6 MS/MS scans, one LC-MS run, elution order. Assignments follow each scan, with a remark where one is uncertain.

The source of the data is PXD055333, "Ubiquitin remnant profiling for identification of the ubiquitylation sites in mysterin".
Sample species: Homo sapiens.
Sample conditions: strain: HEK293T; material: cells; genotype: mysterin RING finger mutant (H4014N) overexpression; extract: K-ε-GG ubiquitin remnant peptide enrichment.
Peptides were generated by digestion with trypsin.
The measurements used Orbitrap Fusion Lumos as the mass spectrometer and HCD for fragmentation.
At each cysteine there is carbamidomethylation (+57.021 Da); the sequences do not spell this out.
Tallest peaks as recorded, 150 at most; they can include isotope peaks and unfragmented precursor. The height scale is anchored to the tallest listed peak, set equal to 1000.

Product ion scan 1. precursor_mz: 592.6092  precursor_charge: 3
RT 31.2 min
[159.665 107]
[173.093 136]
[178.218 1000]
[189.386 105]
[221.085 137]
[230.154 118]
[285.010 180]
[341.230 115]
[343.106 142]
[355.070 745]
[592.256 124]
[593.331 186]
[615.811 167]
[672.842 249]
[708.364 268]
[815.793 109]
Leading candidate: EACANENAHKDFK(gg)K 30% / EACANENAHK(gg)DFKK 15% / EACANENAHKDFKK(gg) 15% / anything else 40%
Localization is not certain.
Fragment matches, assuming the first: y9^2 (615.811); y10^2 (672.842); y11^2 (708.364); b3-18 (343.106); a2 (173.093)

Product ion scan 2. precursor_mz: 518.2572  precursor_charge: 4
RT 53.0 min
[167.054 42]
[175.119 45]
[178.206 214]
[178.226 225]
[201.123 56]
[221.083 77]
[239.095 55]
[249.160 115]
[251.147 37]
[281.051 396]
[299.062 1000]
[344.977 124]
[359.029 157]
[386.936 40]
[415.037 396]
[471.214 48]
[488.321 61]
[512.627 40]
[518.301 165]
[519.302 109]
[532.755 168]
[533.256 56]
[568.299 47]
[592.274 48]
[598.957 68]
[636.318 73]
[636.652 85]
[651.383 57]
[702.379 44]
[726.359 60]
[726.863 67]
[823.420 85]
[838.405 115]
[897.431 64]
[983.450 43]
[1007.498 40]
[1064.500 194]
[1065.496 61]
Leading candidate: YLDNIHLHPEEEK(gg)YR 90%
Fragment matches: y1 (175.119); y5 (838.405); y7 (1064.500); y7^2 (532.755); y10^2 (726.359); y13^2 (897.431); y14^3 (636.318); y8-18^2 (592.274); a2 (249.160); y7^2 iso1 (533.256); y14^3 iso1 (636.652); y10^2 iso1 (726.863); y7 iso1 (1065.496)

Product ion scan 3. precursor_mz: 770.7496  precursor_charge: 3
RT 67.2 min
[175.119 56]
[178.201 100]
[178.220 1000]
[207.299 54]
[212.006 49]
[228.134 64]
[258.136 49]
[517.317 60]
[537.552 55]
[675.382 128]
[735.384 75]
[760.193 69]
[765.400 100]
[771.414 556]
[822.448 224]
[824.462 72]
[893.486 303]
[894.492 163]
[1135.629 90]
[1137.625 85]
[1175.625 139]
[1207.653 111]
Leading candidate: QVLHGEALAGQAK(gg)AFSAAASLR 90%
Fragment matches: y1 (175.119); y5 (517.317); y7 (675.382); y8 (822.448); y9 (893.486); y10 (1135.629); b2 (228.134); b7 (735.384); b12 (1175.625); y9 iso1 (894.492)

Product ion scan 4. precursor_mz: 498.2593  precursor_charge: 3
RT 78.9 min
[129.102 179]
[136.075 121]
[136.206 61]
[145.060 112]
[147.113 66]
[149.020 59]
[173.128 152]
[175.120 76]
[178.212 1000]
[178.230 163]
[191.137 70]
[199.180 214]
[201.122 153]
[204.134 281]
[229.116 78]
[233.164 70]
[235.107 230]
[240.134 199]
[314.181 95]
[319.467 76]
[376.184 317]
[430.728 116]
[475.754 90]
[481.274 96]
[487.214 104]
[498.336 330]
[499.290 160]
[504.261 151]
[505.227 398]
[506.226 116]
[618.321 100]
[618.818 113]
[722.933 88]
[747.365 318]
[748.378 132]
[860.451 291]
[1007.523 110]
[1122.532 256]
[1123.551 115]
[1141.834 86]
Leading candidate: GSLLDFLK(gg)EGDGK 99%
Fragment matches: y1 (147.113); y2 (204.134); y4 (376.184); y5 (505.227); y6 (747.365); y7 (860.451); y7^2 (430.728); y8 (1007.523); y8^2 (504.261); y9 (1122.532); y10^2 (618.321); b2 (145.060); y1-18 (129.102); y5-18 (487.214); b3-18 (240.134); int(SL-28) (173.128); int(SL) (201.122); y5 iso1 (506.226); y10^2 iso1 (618.818)

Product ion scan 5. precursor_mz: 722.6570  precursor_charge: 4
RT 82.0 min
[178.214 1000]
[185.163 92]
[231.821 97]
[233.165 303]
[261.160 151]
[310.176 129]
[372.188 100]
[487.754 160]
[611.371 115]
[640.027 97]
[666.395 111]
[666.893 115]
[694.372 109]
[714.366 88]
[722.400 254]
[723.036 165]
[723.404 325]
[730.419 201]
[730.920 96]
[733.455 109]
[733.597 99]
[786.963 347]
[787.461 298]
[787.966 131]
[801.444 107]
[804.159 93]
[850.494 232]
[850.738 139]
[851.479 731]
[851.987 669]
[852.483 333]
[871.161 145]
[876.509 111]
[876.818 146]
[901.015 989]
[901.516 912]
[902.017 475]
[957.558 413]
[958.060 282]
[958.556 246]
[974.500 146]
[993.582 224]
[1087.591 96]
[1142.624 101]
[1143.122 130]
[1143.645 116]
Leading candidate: FLTK(gg)GQNALVELQTQRPIALELYK 90%
Fragment matches: y2 (310.176); y11^2 (666.395); y12^2 (730.419); y13^2 (786.963); y14^2 (851.479); y15^2 (901.015); y16^2 (957.558); y20^2 (1142.624); b2 (261.160); b8 (974.500); b8^2 (487.754); b9 (1087.591); a2 (233.165); y11^2 iso1 (666.893); y12^2 iso1 (730.920); y13^2 iso1 (787.461); y13^2 iso2 (787.966); y14^2 iso1 (851.987); y14^2 iso2 (852.483); y15^2 iso1 (901.516); y15^2 iso2 (902.017); y16^2 iso1 (958.060); y16^2 iso2 (958.556); y20^2 iso1 (1143.122)

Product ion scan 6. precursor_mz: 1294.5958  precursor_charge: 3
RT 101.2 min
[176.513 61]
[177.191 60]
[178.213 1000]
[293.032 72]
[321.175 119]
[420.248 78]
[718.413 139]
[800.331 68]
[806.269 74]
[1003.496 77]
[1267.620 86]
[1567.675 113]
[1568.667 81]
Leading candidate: FGVYDIDNK(gg)TIELSDDDFLGECECTLGQIVSSK 60% / anything else 40%
Fragment matches: y3 (321.175); y4 (420.248); y7 (718.413); b10 (1267.620)